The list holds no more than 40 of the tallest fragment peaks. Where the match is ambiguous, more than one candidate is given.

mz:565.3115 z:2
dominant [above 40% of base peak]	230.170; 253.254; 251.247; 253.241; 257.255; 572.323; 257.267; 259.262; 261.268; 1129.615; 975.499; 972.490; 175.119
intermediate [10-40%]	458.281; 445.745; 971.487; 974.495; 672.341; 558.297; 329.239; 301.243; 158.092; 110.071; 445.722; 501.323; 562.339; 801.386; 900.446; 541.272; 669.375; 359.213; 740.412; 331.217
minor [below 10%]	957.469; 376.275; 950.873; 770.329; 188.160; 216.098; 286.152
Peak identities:
y1+ +R 175.119
y5+ 558.297
y6+ +N 672.341
y7+ +E 801.386
b1+ +[TMT6plex]-V 329.239
b2+ +E 458.281
b3+ +N 572.323
b4+ +P 669.375
b5+ +A 740.412
y1-NH3+ 158.092
y2-NH3+ 286.152
y5-NH3+ 541.272
a1+ 301.243
precursor+ 1129.615
whole tag 230.170
Leading candidate: [TMT6plex]-VENPASQR, confident
Calculated mass: 1128.6090 Da | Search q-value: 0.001 | Observed mass: 1128.608 Da | Residues the ladder does not order: S6-Q7

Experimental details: Species of origin: Mytilus galloprovincialis. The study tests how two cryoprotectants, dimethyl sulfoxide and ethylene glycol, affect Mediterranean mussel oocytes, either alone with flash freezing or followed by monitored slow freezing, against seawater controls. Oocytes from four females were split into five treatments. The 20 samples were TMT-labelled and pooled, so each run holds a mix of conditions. Proteins were digested with trypsin. Spectrometer: LTQ Orbitrap Elite.